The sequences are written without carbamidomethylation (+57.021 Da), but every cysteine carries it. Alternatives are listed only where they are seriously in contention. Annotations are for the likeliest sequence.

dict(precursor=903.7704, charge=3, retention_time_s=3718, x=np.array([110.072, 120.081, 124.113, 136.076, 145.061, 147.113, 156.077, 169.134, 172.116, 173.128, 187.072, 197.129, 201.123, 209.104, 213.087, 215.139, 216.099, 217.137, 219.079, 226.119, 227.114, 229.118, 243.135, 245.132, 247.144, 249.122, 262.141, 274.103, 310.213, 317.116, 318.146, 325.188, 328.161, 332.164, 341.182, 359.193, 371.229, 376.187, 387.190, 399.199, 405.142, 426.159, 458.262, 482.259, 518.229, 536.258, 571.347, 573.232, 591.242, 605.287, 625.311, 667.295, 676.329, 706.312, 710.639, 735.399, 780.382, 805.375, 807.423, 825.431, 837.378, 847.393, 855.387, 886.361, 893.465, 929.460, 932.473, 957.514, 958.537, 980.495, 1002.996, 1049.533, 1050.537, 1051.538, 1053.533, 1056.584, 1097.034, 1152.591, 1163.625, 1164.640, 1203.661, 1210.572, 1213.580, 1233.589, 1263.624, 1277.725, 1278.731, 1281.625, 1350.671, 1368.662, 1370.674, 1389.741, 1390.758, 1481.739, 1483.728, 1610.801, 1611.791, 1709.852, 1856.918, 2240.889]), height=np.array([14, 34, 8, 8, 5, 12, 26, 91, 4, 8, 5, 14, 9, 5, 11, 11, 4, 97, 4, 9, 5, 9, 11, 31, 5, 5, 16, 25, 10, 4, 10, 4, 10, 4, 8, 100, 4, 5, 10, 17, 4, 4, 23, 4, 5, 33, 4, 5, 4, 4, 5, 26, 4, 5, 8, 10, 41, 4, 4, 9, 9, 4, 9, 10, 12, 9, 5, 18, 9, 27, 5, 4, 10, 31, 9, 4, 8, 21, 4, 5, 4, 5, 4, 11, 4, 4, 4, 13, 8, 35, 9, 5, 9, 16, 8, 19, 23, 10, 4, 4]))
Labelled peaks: 156.077: y1 +H, 227.114: y2 +A, 328.161: y3 +T, 399.199: y4 +A, 536.258: y5 +H, 667.295: y6 +M, 780.382: y7 +L, 893.465: y8 +I, 980.495: y9 +S, 1051.538: y10 +A, 1152.591: y11 +T, 1281.625: y12 +E, 1368.662: y13 +S, 1481.739: y14 +L, 1709.852: y16 +VE, 1856.918: y17 +F, 245.132: b2 +IM, 332.164: b3 +S, 518.229: b5 +GE, 706.312: b7 +ST, 209.104: y2-H2O, 1263.624: y12-H2O, 217.137: a2, 145.061: internal SG, 173.128: internal LS-CO, 187.072: internal GE, 201.123: internal LS, 215.139: internal EL-CO, 219.079: internal MS, 229.118: internal VE, 243.135: internal EL, 247.144: internal FV, 249.122: internal TF, 274.103: internal SGE, 376.187: internal FVE, 405.142: internal MSGE, 110.072: immonium H, 120.081: immonium F
Ranked matches:
  IMSGESTFFVELSETASILMHATAH [99%]
PTMs: none | Error: +2.5 ppm | Protein's organism: Homo sapiens | Neutral mass: 2708.289 Da

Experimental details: Sample source (organism): Homo sapiens. Note that fragmentation was by HCD.